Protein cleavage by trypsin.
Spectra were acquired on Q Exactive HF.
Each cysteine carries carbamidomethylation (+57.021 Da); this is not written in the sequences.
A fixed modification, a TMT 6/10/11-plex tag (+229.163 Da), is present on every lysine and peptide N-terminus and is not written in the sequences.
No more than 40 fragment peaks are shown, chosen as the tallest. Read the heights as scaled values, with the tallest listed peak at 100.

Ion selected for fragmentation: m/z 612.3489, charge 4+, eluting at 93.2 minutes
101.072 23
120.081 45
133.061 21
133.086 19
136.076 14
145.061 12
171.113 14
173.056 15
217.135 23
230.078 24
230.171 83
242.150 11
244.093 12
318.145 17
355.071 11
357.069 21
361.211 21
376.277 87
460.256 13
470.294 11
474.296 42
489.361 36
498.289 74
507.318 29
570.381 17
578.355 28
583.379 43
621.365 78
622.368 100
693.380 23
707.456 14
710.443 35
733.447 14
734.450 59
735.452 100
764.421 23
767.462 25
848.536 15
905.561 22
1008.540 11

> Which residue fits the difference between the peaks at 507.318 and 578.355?
Here the gap is 71.037, a match for alanine (A) with its residue mass of 71.037.

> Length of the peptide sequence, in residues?
The peptide is 19 residues long.

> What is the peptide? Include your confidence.
  GPNIVGPYGILQPFADAMK (0.99)

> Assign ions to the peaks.
101.072	Imm-Q
120.081	Imm-F
136.076	Imm-Y
230.171	whole tag
318.145	GPY internal
376.277	y1+
470.294	a3+
498.289	b3+
507.318	y2+
578.355	y3+
693.380	y4+
710.443	b5+
764.421	y5+
767.462	b6+
1008.540	y7+

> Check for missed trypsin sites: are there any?
Zero missed sites.

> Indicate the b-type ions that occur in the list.
b3, b5 and b6.

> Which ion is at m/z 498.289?
The signal at m/z 498.289 corresponds to b3+, namely the first 3 residues (GPN), charge 1+.

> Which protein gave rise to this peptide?
NADH-ubiquinone oxidoreductase chain 1 (Mtnd1, P03888), residues 36 to 54 (shared; other genes: 2).